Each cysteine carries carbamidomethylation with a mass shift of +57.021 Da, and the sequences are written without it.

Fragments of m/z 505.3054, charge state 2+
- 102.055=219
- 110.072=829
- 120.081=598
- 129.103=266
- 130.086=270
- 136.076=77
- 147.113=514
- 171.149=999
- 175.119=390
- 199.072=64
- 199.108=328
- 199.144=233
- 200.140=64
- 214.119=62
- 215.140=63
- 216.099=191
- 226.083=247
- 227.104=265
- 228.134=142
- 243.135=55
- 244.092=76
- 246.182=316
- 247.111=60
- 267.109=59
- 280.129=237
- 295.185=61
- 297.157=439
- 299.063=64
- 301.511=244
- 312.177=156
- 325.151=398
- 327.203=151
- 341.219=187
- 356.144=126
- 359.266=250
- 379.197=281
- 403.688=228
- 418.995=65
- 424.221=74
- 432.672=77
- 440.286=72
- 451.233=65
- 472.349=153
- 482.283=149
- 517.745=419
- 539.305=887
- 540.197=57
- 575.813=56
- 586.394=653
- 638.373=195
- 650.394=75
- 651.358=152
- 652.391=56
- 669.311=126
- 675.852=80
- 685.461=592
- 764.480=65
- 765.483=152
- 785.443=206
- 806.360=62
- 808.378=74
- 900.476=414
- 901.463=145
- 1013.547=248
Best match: [-17.0265]-QNVVNILVK
ID confidence: 99%
Chemical formula: C46H80N12O13
Protein's organism: Gallus gallus
Residues the ladder does not order: Q1-N2
Annotated peaks: y(1)-H2O+ = 129.103, y(1)-NH3+ = 130.086, y(1)+ = 147.113, b(2)+ = 226.083, y(2)+ = 246.182, a(3)+ = 297.157, b(3)+ = 325.151, int(VNI) = 327.203, int(NIL) = 341.219, y(3)+ = 359.266, b(4)+ = 424.221, int(VNIL) = 440.286, y(4)+ = 472.349, y(5)+ = 586.394, y(6)+ = 685.461

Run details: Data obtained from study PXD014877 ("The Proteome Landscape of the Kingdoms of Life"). Experimental condition: organism: Gallus gallus; fraction: high-pH fraction 7. Enzymatic digestion was performed using trypsin. Instrument: Q Exactive (fragmentation by HCD).